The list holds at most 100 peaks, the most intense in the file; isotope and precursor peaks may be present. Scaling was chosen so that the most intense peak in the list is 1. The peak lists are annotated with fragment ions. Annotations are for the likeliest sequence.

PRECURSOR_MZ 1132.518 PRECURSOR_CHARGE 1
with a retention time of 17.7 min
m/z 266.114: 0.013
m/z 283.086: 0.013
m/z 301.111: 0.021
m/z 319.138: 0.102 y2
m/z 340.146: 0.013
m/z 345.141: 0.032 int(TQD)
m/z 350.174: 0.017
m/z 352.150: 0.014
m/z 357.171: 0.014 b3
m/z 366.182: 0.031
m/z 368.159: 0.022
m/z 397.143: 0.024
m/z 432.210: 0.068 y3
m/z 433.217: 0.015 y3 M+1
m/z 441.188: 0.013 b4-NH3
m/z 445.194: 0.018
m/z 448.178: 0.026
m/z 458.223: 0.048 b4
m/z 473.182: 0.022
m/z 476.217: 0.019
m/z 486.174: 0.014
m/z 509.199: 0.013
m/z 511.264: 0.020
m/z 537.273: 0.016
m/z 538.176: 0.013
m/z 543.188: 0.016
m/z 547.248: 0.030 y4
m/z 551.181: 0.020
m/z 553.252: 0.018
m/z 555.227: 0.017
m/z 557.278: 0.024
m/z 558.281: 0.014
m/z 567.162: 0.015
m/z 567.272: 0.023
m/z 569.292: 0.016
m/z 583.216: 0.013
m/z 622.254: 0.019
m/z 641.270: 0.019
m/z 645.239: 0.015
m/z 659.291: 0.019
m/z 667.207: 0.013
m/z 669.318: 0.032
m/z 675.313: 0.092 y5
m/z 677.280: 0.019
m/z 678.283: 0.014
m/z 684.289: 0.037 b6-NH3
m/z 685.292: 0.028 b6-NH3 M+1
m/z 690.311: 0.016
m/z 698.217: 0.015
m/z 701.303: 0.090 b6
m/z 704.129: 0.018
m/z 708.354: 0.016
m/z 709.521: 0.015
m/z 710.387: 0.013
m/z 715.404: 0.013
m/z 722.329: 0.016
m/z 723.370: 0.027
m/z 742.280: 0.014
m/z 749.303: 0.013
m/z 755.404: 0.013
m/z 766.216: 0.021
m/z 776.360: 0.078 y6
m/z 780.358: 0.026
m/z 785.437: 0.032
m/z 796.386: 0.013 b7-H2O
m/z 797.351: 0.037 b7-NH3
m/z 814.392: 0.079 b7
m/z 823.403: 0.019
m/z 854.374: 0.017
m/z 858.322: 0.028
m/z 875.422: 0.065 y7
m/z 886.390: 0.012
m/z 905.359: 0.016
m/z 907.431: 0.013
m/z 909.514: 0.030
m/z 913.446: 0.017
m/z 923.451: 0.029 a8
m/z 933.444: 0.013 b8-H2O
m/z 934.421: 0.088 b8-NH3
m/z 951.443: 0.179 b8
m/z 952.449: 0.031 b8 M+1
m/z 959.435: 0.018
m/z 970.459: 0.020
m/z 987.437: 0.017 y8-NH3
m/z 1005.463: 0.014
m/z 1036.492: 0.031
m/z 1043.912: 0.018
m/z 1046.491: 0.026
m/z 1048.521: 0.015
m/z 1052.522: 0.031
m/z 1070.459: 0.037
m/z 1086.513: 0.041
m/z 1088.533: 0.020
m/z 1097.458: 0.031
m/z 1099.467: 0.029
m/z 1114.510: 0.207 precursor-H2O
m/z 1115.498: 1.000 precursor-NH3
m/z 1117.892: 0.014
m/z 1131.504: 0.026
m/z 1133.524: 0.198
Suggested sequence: QEVTQDLHY
Est. probability: 0.99
Formula: C49H73N13O18 | Intensity explained: 59% | Bond coverage: 7 of 8 | Organism: Homo sapiens | Neutral mass: 1131.511 Da | Order not shown by the fragments: Q1-E2

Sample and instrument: Sample species: Homo sapiens. Experimental condition: material: pleural effusion cells; clinical group: epithelioid malignant pleural mesothelioma; extract: HLA class I peptides (W6/32 immunoprecipitation). A protease was not used on the sample before the peptides were measured. Spectra from Bruker Daltonics timsTOF series.